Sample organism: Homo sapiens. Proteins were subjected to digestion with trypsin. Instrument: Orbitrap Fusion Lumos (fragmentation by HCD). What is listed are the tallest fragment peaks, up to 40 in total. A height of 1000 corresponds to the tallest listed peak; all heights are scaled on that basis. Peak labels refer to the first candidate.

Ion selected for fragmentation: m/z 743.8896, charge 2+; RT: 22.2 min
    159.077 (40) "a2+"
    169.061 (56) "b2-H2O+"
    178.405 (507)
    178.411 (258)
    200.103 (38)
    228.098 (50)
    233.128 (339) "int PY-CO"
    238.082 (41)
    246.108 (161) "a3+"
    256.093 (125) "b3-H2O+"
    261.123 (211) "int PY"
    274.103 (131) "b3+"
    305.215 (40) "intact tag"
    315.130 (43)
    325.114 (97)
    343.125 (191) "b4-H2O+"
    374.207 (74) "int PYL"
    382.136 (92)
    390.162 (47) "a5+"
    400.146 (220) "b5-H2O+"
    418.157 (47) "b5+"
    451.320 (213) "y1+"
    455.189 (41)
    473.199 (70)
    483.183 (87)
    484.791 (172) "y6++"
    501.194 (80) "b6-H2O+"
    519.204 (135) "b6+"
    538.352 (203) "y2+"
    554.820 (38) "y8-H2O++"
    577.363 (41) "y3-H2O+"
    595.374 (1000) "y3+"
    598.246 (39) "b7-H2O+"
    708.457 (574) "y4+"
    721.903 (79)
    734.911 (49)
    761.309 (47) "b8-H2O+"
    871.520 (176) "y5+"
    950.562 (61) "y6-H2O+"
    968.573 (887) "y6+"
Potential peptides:
1. [+42.0106]-SGSSGTPYLGSK[+304.2071] | very high, 99%
Mods: acetylation on the N-terminus and a TMTpro tag on K12 | Error: +0.7 ppm | Backbone bonds with an ion: 8 of 11 | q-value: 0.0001 | From protein: Protein LSM14 homolog B (LSM14B, Q9BX40) | Location: 2-13